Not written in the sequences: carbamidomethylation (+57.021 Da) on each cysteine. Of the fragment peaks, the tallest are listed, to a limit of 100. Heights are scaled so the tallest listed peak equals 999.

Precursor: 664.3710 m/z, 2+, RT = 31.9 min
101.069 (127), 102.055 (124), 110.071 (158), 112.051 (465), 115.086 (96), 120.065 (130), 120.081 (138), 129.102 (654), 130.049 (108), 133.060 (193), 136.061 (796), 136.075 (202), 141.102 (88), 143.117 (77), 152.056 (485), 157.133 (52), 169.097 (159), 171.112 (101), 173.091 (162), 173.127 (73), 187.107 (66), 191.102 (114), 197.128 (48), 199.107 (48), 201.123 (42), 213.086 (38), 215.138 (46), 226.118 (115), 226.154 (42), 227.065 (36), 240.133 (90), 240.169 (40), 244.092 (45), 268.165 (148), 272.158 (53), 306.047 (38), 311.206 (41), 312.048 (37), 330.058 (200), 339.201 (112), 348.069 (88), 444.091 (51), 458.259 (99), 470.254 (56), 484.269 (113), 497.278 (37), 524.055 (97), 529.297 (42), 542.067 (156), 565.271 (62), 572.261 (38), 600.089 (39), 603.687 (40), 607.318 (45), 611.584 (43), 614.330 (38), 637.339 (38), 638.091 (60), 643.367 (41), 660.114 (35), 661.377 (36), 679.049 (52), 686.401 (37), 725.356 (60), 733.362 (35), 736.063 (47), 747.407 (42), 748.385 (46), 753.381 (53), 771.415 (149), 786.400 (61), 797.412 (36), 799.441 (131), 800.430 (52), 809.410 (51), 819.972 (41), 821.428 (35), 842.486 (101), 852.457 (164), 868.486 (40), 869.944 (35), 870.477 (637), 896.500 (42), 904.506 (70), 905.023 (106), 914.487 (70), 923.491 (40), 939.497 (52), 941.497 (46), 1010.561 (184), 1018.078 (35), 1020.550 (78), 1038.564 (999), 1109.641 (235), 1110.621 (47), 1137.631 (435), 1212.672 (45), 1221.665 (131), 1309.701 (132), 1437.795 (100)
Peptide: VSVQRTQAPAVAT, probability 99%
Calculated mass: 1326.7256 Da
Precursor error: +1.4 ppm
Explained intensity: 37%
Organism: Mus musculus
Residues the ladder does not order: V1-S2, V3-Q7
Annotation: y1 at 120.065 | y2 at 191.102 | y5 at 458.259 | y6 at 529.297 | b2 at 187.107 | b7 at 799.441 | b8 at 870.477 | b9(2+) at 484.269 | b10 at 1038.564 | b11 at 1137.631 | y1-18 at 102.055 | y2-18 at 173.091 | y3-18 at 272.158 | y9-18 at 896.500 | b2-18 at 169.097 | b3-18 at 268.165 | b8-18 at 852.457 | b10-18 at 1020.550 | a8 at 842.486 | a11 at 1109.641 | internal APA at 240.133 | internal APAV at 339.201 | immonium Q at 101.069

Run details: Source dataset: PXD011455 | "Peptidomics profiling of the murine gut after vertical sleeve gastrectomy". Species sampled: Mus musculus. Conditions of this sample: extract: 80% acetonitrile supernatant, HLB solid phase extraction, reduced and alkylated peptides. These are peptides measured without any protease digest. The peptides were measured on Q Exactive.